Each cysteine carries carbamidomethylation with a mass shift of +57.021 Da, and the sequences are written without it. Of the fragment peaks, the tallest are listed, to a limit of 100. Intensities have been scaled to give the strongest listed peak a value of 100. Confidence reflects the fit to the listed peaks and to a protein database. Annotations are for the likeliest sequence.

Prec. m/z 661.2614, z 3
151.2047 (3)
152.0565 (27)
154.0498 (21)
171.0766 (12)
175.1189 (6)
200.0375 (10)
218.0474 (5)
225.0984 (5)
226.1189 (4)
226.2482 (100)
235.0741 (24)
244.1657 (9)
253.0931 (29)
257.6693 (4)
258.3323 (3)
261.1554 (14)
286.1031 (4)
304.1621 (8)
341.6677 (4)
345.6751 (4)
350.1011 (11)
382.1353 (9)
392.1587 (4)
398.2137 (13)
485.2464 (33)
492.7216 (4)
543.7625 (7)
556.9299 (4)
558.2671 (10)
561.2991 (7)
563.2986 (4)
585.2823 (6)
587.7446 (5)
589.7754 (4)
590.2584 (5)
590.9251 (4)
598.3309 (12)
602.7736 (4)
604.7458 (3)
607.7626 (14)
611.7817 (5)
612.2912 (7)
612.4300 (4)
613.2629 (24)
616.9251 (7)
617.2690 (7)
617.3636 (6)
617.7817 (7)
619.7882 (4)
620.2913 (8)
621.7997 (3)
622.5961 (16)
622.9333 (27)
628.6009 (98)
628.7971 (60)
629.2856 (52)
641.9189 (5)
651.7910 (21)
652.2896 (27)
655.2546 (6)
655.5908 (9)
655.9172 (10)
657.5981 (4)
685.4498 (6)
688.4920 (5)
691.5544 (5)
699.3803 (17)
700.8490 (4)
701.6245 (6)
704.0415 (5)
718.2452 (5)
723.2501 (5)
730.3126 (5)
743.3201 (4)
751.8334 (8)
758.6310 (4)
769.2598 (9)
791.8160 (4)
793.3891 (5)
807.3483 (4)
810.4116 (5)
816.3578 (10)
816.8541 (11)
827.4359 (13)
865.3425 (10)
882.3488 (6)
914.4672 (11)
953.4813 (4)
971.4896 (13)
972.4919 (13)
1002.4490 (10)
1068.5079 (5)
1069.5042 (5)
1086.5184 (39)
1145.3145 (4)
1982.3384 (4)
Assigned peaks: y1 (175.12) | y2 (304.16) | y4 (561.30) | y5++ (345.68) | y13++ (865.34) | b2 (253.09) | b3 (382.14) | b6 (769.26) | b7 (882.35) | y8-H3PO4 (1002.45) | y9-H3PO4++ (558.27) | y12-H3PO4++ (751.83) | y12-H2O++ (791.82) | y13-H3PO4++ (816.36) | a2 (225.10) | precursor-H3PO4+++ (628.60) | precursor-H2O+++ (655.25) | precursor-NH3+++ (655.59) | y13-H3PO4++ isotope (816.85)
Candidate peptides:
1. DHEEEEIES[Phospho]NEKEER 99%
Theoretical neutral mass: 1980.7586 Da
Intensity explained: 23%
Bond coverage: 8 of 14
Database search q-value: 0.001
Neutral mass: 1980.762 Da

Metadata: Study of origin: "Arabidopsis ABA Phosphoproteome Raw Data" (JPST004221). This one is from Arabidopsis thaliana. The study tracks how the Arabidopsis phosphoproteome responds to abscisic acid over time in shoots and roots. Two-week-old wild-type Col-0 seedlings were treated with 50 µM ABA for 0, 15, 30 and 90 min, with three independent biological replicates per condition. The sample: strain: Col-0; genotype: wild type; material: shoot; treatment: abscisic acid (ABA); dose: 50 µM; time: 90 min; extract: phosphopeptide enrichment (HAMMOC). Digested with trypsin. Acquired on Q Exactive with HCD.